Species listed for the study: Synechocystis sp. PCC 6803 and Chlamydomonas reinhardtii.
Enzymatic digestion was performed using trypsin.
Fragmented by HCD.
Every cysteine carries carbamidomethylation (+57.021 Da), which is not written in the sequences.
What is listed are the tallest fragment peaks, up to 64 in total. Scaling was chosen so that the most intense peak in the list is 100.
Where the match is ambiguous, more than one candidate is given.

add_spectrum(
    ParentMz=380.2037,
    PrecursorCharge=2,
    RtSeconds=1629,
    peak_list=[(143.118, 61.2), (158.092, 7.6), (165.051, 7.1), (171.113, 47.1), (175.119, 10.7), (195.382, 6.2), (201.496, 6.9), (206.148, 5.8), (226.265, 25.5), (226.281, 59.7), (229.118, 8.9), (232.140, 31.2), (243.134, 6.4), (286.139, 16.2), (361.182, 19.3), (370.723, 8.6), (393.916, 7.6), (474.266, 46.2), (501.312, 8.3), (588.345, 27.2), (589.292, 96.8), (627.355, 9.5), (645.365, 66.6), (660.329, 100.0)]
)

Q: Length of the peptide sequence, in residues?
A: 7 residues in total.

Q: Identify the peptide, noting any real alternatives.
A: VADLEGR
Probability correct: 0.99

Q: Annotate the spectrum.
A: y1 at 175.12, y2 at 232.14, y3 at 361.18, y4 at 474.27, y5 at 589.29, y6 at 660.33, b2 at 171.11, b3 at 286.14, y1-NH3 at 158.09, a2 at 143.12, int(DL) at 229.12, int(LE) at 243.13

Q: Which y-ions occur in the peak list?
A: y1, y2, y3, y4, y5 and y6.